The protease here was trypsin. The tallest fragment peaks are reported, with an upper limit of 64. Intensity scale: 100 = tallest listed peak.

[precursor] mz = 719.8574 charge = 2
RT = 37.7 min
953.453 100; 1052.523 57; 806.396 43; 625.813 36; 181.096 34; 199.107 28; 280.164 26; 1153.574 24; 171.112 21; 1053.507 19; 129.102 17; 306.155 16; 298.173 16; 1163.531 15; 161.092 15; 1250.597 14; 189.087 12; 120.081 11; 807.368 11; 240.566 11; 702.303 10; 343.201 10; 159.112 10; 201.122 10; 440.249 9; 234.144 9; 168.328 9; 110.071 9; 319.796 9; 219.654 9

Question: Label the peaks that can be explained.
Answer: 953.453 (y8), 1052.523 (y9), 806.396 (y7), 625.813 (y11^2+), 181.096 (int(PT-18)), 199.107 (int(PT)), 280.164 (int(PTV-18)), 1153.574 (y10), 171.112 (int(PT-28)), 129.102 (y1-18), 298.173 (int(PTV)), 161.092 (a2), 189.087 (b2), 120.081 (F immonium), 201.122 (int(TV)), 234.144 (y2)

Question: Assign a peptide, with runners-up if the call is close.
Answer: TSPTVFSEDQLSK
How sure: very strong

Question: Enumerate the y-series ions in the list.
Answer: y2, y7, y8, y9, y10 and y11.

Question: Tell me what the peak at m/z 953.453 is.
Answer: m/z: 953.453 | Ion: y8 | Description: the last 8 residues (FSEDQLSK), charge 1+

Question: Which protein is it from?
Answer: Eomesodermin homolog (EOMES, O95936), residues 595 to 607.